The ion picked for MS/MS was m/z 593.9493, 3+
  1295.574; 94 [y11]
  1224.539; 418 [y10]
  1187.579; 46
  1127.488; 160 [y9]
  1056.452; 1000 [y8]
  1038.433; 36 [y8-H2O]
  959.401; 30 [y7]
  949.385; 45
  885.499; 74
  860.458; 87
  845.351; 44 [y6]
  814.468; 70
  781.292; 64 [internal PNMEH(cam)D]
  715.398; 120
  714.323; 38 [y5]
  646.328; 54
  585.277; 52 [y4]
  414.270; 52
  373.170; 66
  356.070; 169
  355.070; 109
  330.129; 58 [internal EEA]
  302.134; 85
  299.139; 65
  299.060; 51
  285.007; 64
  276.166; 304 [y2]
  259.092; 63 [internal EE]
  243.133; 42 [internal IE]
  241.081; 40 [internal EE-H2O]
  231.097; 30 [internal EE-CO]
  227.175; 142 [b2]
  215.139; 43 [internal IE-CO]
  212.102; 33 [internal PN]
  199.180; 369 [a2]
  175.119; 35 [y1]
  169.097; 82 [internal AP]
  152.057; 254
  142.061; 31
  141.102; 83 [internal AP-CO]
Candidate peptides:
1. IIEEAPAPNMEH(cam)DTR: leaning

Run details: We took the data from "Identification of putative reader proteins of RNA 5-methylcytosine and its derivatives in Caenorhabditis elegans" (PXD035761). Organism(s): Caenorhabditis elegans. Sample details: material: whole worm lysate, RNA bait pulldown; time: gravid adult; medium: NGM plates with E. coli HB101. Proteolysis: trypsin. The instrument was Q Exactive. The software merged each recognised isotope cluster into one peak at charge 1.